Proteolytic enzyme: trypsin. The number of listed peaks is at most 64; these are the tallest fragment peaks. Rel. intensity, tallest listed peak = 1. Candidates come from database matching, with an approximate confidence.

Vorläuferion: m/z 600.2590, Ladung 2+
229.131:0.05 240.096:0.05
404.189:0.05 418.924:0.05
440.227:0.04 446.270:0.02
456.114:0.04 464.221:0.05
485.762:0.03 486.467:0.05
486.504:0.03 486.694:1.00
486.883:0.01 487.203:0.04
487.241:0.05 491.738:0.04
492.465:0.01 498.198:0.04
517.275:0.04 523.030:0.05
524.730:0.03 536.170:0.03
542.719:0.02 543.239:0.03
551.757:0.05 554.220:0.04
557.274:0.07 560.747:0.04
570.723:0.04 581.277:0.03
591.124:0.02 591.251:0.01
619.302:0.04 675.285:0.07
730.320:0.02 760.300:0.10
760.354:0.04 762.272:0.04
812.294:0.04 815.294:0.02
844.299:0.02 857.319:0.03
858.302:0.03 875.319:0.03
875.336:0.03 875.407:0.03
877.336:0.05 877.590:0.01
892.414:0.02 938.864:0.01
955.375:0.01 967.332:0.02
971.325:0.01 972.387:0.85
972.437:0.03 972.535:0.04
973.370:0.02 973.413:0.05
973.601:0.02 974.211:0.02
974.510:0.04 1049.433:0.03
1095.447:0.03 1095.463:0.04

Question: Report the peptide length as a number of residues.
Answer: Residues: 9.

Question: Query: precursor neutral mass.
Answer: Evaluating 2 × (m/z − 1.00728) gives 1198.503 Da.

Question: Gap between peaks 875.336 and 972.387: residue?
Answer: The step is 97.051; proline (P) has residue mass 97.053 and matches it.

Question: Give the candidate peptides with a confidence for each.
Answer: NIPDY[+79.9663]LNDR - secure, 99%

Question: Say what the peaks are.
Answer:
486.694 y7++
972.387 y7+
760.300 y5+
404.189 y3+
517.275 y4+
543.239 y8++
875.336 y6+
858.302 y6-NH3+
857.319 y6-H2O+
591.251 parent-H2O++

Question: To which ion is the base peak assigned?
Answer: Identity of m/z 486.694: y7++ - the last 7 residues (PDYLNDR), charge 2+.

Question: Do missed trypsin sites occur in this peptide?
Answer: Zero.

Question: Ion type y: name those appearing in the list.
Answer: y3, y4, y5, y6, y7 and y8.